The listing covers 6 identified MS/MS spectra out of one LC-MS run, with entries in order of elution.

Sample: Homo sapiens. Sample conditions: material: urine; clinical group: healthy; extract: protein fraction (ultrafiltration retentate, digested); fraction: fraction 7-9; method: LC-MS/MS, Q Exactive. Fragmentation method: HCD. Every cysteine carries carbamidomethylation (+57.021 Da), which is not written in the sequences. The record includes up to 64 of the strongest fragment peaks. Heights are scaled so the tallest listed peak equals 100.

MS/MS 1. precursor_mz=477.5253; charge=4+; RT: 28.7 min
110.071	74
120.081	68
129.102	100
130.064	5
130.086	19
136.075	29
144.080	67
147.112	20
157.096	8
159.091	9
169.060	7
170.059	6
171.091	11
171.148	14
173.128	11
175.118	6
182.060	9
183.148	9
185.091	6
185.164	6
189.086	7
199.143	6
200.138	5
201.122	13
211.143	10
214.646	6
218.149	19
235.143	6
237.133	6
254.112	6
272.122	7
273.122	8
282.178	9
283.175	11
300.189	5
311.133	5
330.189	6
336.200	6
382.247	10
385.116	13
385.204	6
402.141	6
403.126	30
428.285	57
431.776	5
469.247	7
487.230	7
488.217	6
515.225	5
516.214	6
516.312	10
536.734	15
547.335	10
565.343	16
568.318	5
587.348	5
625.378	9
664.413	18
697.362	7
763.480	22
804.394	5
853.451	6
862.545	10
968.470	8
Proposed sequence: QGSM[+15.9949]LKPSSLVVVHPLAK - 0.90
Annotated peaks: y1-H2O (129.102), imm. H (110.071), y4 (428.285), b4-NH3 (403.126), y7 (763.480), y1 (147.112), y2 (218.149), y1-NH3 (130.086), y6 (664.413), y5 (565.343), y2-NH3 (201.122), y5++ (283.175), y7++ (382.247), y8 (862.545), int(PLA) (282.178), b3 (273.122), int(PSS) (272.122), b2-NH3 (169.060), int(PSSL) (385.204), b4-H2O (402.141), int(VVH) (336.200), y4++ (214.646), int(PSS-H2O) (254.112), b5-NH3 (516.214), b5-H2O (515.225), int(SLV) (300.189), y8++ (431.776), y2-H2O (200.138)

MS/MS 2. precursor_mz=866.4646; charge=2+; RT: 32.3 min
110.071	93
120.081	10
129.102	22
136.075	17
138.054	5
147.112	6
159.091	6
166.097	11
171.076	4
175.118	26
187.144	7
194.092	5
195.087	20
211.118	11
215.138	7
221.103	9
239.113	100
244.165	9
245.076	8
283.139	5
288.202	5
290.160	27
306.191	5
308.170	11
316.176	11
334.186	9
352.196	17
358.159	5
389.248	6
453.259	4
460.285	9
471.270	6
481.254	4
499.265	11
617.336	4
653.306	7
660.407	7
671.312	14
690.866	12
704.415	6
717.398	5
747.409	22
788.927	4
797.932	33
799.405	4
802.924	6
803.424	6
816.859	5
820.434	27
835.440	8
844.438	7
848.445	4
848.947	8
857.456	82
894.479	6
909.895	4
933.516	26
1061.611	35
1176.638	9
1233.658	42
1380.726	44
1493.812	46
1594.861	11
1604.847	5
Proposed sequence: HTLFGDKLCTVATLR - 0.99
Annotated peaks: b2 (239.113), imm. H (110.071), parent-H2O++ (857.456), y13 (1493.812), y12 (1380.726), y11 (1233.658), y9 (1061.611), y14++ (797.932), y7 (820.434), y1 (175.118), y8 (933.516), y13++ (747.409), b3 (352.196), b6 (671.312), y12++ (690.866), y14 (1594.861), b4 (499.265), a2 (211.118), imm. F (120.081), b3-H2O (334.186), y10 (1176.638), b2-H2O (221.103), y4 (460.285), y6 (660.407), int(TL-CO) (187.144), b6-H2O (653.306), int(TL) (215.138), y3 (389.248), b8-H2O (894.479), a4 (471.270), y2 (288.202), b4-H2O (481.254), b7 (799.405), y11++ (617.336), y14-H2O++ (788.927)

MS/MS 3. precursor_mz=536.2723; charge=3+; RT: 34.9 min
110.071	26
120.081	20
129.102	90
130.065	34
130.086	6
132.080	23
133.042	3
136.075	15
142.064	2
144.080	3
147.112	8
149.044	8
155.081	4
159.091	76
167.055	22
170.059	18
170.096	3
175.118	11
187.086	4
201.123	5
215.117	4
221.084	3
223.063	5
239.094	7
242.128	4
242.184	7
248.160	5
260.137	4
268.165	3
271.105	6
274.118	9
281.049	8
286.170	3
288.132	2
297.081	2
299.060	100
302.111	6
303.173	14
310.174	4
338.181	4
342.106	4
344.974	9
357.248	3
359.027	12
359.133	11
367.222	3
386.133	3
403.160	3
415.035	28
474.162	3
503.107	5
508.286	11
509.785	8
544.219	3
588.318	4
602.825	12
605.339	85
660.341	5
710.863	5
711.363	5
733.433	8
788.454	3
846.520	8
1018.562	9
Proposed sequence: WTDWGDLKPGIYR - 0.99
Annotated peaks: y5 (605.339), imm. W (159.091), imm. Y (136.075), y5++ (303.173), y10++ (602.825), y1 (175.118), y4 (508.286), int(DWG) (359.133), y9 (1018.562), y6 (733.433), y9++ (509.785), y7 (846.520), y11++ (660.341), y12++ isotope (711.363), y12++ (710.863), a2 (260.137), y5-NH3 (588.318), y2 (338.181), int(PGI) (268.165), int(DWGD) (474.162), b3 (403.160), y6++ (367.222), b2 (288.132)

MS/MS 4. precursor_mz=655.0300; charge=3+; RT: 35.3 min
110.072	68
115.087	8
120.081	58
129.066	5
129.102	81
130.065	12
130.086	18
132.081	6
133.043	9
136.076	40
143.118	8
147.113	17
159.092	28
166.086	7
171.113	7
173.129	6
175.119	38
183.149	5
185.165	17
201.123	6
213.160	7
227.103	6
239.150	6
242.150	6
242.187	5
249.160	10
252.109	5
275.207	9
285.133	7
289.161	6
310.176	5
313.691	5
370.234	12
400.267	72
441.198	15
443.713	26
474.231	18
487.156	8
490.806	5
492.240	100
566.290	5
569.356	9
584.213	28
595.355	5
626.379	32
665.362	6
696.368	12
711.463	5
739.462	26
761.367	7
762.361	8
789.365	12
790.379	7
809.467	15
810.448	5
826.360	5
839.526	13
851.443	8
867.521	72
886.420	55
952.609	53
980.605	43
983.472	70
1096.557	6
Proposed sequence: RLWIGLQLPPGCGDPKR - 0.99
Annotated peaks: y9++ (492.240), b7 (867.521), y3 (400.267), y9 (983.472), y8 (886.420), a8 (952.609), b8 (980.605), y1 (175.119), b5 (626.379), int(PPGCGD) (584.213), imm. W (159.092), y8++ (443.713), b6 (739.462), a7 (839.526), y7 (789.365), b6++ (370.234), b4 (569.356), imm. C(cam) (133.043), int(IG-CO) (143.118), int(IG) (171.113), int(LQ) (242.150), y10 (1096.557), a6 (711.463), b8++ (490.806), b5++ (313.691)

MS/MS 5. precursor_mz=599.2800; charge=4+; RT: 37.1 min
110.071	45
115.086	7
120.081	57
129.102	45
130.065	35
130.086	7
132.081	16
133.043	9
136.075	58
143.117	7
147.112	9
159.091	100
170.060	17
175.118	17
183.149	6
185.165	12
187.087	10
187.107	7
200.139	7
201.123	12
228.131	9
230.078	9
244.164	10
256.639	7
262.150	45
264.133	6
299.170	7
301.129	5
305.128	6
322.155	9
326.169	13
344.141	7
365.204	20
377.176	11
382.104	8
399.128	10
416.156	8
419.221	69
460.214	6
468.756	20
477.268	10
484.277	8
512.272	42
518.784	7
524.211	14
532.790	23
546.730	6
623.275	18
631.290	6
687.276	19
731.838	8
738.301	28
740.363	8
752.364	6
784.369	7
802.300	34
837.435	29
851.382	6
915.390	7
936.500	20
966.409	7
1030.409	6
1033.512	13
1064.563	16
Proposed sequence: RAHFPLDVQWNDLDYM[+15.9949]DSR - 0.99
Annotated peaks: imm. W (159.091), b7++ (419.221), imm. Y (136.075), imm. F (120.081), imm. H (110.071), y2 (262.150), b4 (512.272), y6 (802.300), b7 (837.435), y6-CH4SO (738.301), b9++ (532.790), b3 (365.204), b8 (936.500), b8++ (468.756), y5 (687.276), y5-CH4SO (623.275), y1 (175.118), b9 (1064.563), y4 (524.211), int(PLD) (326.169), y3 (377.176), int(ND) (230.078), b12-NH3++ (731.838), int(WND) (416.156), b12++ (740.363), a4 (484.277), y8-CH4SO (966.409), y5++ (344.141), b4++ (256.639), y7 (915.390), y7-CH4SO (851.382), y8 (1030.409), y4-CH4SO (460.214), int(WN) (301.129)

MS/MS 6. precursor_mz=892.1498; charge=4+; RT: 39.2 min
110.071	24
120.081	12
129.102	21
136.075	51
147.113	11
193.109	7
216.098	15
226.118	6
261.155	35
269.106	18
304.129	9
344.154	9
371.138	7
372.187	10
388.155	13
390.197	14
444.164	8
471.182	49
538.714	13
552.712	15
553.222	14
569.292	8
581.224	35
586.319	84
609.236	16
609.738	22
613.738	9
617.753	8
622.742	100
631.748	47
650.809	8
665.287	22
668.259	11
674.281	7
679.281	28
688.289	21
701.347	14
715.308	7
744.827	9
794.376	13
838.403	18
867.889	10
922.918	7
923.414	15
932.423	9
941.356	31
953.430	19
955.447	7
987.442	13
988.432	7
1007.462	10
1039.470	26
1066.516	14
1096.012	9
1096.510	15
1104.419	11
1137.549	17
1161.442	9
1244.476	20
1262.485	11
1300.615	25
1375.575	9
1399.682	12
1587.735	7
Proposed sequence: HMHFDGTDYGTLLSQQM[+15.9949]GMVYALDHDPVENK - 0.98
Annotated peaks: b11-H2O++ (622.742), y5 (586.319), imm. Y (136.075), b8++ (471.182), b11++ (631.748), y2 (261.155), b10++ (581.224), b8 (941.356), y18++ (1039.470), y11 (1300.615), imm. H (110.071), y1-H2O (129.102), b12++ (688.289), b11-H2O (1244.476), y8 (953.430), b2 (269.106), y7 (838.403), y10 (1137.549), b9++ (552.712), y19++ isotope (1096.510), int(SQ) (216.098), y16-NH3++ (923.414), y9 (1066.516), y3 (390.197), y6 (701.347), y17-NH3++ (987.442), y14++ (794.376), b3-H2O (388.155), imm. F (120.081), y12 (1399.682), y1 (147.113), b9 (1104.419), b11 (1262.485), b5 (668.259), y3-H2O (372.187), y18-CH4SO++ (1007.462), y15++ (867.889), b10 (1161.442), y19++ (1096.012), b13++ (744.827), b12 (1375.575), int(SQQ) (344.154), y11++ (650.809), y16-H2O++ (922.918), y14 (1587.735)